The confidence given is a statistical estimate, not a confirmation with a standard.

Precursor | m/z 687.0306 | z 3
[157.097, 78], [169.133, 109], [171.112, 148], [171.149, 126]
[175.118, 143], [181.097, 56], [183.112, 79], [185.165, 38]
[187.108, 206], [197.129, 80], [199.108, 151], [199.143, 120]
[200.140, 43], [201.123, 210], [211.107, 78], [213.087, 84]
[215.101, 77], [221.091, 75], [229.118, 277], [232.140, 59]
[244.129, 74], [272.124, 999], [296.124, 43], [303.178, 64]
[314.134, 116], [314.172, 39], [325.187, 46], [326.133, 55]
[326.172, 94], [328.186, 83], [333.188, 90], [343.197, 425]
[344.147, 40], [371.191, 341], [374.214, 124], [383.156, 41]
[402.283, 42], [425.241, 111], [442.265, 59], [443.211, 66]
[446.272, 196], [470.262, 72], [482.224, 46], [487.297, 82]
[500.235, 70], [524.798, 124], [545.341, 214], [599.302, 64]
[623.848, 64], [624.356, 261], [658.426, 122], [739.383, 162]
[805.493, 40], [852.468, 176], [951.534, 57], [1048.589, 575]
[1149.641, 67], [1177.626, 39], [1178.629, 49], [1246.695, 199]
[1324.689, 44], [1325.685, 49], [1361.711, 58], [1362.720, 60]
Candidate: VGDVVEVDPTPVLDHLAAGR
ID confidence: 99%
Modified residues: none
Elemental formula: C90H147N25O30
Calculated mass: 2058.0746 Da
Bonds covered: 18 of 19
Source protein: Acetylglutamate kinase (argB, A0ACD4B9X3)
Residues: 157-176
Observed mass: 2058.070 Da
Residues whose order the peaks leave open: V1-G2
Matched peaks:
m/z 272.124: b3
m/z 1048.589: y10
m/z 343.197: a4
m/z 371.191: b4
m/z 229.118: VE internal
m/z 624.356: y6
m/z 201.123: VE-CO internal
m/z 187.108: DV-CO internal
m/z 1246.695: y12
m/z 852.468: y8
m/z 739.383: y7
m/z 199.108: PT internal
m/z 171.112: PT-CO internal
m/z 175.118: y1
m/z 171.149: VV-CO internal
m/z 374.214: y4
m/z 524.798: y10(2+)
m/z 199.143: VV internal
m/z 314.134: DPT internal
m/z 425.241: PVLD internal
m/z 169.133: PV-CO internal
m/z 213.087: DP internal
m/z 328.186: VVE internal
m/z 487.297: y5
m/z 197.129: PV internal
m/z 211.107: VE-H2O internal
m/z 157.097: b2
m/z 215.101: DV internal
m/z 244.129: a3
m/z 470.262: b5
m/z 1149.641: y11
m/z 443.211: DVVE internal
m/z 303.178: y3
m/z 623.848: y12(2+)
m/z 599.302: b6
m/z 1362.720: y13+i
m/z 232.140: y2
m/z 442.265: a5
m/z 1361.711: y13
m/z 951.534: y9
m/z 181.097: PT-H2O internal
m/z 326.133: EVD-H2O internal
m/z 296.124: DPT-H2O internal
m/z 344.147: EVD internal
m/z 314.172: DVV internal
Looks chimeric with: YGGTEVKFGADEFLVLSAR (3+), giving b2 221.091, y3 333.188, y4 446.272, y5 545.341, y6 658.426, y7 805.493, y11 1177.626, y12 1324.689

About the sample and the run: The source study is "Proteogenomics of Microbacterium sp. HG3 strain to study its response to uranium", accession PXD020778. The biological source of the sample is Microbacterium sp. Protease used: trypsin. Analysis was carried out on Q Exactive HF.